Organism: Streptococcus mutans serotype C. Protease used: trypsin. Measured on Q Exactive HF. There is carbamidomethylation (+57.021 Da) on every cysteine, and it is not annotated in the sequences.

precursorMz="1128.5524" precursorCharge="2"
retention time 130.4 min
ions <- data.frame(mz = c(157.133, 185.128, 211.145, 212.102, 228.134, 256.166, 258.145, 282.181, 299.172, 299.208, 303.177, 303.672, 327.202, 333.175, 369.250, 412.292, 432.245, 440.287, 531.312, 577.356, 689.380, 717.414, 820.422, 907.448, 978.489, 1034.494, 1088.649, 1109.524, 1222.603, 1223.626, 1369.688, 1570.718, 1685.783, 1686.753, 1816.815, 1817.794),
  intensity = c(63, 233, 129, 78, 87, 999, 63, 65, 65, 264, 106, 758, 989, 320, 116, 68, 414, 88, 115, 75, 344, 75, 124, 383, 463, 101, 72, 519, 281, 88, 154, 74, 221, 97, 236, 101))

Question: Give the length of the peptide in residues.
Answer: Its length is 22 residues.

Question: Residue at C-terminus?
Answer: Lysine (K)

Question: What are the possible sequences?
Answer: AALAIMDSNFIMASMGTVVGEK, probability 99%

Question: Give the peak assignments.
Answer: int(AL-CO) = 157.133 | int(AL) = 185.128 | b3+ = 256.166 | y2-H2O+ = 258.145 | a4+ = 299.208 | b4+ = 327.202 | y3+ = 333.175 | int(ALAI) = 369.250 | a5+ = 412.292 | y4+ = 432.245 | b5+ = 440.287 | y5+ = 531.312 | y7+ = 689.380 | y8+ = 820.422 | y9+ = 907.448 | y10+ = 978.489 | b10+ = 1034.494 | y11+ = 1109.524 | y12+ = 1222.603 | y13+ = 1369.688 | y16+ = 1685.783 | y17+ = 1816.815

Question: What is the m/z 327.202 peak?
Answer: m/z 327.202 is labelled b4+, which refers to the first 4 residues (AALA), charge 1+.

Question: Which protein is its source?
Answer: Acetyl-coenzyme A carboxylase carboxyl transferase subunit beta (accD, A0AAX1K383), residues 127 to 148.

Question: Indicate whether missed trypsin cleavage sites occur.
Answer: Zero.